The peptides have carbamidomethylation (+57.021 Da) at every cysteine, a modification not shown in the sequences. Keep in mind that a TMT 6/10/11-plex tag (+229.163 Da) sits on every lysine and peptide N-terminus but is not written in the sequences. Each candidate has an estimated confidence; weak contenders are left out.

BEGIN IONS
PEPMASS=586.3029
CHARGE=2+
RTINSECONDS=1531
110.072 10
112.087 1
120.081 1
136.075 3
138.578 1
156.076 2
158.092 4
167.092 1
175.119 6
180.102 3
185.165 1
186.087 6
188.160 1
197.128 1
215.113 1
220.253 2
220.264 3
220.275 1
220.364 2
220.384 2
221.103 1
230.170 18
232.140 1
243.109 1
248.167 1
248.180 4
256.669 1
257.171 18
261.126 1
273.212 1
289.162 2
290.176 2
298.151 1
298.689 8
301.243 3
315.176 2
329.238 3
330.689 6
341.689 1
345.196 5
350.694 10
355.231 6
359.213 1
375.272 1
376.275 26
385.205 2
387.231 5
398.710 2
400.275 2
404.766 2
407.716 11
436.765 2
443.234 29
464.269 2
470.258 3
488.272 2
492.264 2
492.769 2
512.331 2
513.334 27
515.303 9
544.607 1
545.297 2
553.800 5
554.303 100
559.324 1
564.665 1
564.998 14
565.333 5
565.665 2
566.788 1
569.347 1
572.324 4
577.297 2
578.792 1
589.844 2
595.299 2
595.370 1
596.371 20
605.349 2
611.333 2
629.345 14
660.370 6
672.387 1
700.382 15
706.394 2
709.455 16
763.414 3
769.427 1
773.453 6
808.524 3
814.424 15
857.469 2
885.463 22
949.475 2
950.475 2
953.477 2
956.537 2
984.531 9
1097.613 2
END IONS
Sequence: DFLTSM(+15.99)GR (fairly high)
Modifications: oxidation on M6
Molecular formula: C47[13C]4H83N12[15N]O16S
Calculated monoisotopic mass: 1170.5906 Da
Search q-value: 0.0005
Residues whose order the peaks leave open: S5-M6
Assignments: y1+ at 175.119, y2+ at 232.140, b1+ at 345.196, b2+ at 492.264, b3+ at 605.349, b4+ at 706.394, y1-NH3+ at 158.092, y2-NH3+ at 215.113, y3-CH4SO+ at 315.176, y7-CH4SO+ at 763.414, a2+ at 464.269, prec-CH4SO++ at 554.303, prec-H2O++ at 577.297, immonium R-NH3 at 112.087, immonium F at 120.081, whole tag at 230.170
Probable co-eluting peptide: VADGGANAVLM(+15.99)HK [z=3] - y1+ at 376.275, b2+ at 400.275, y2+ at 513.334, b3+ at 515.303, b4+ at 572.324, b5+ at 629.345, y3+ at 660.370, b6+ at 700.382, y4+ at 773.453, b7+ at 814.424, b8+ at 885.463, b9+ at 984.531, b10+ at 1097.613

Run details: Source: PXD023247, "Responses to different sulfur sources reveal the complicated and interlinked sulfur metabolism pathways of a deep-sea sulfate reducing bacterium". This sample is of Oceanidesulfovibrio marinus origin. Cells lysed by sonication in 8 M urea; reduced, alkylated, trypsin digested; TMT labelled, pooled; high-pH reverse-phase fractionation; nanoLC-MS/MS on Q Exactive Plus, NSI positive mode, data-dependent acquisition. Sample conditions: run type: fraction series; strain: CS1; material: cells. Proteins were subjected to digestion with trypsin. Instrument used: Q Exactive Plus. Fragmentation used: HCD.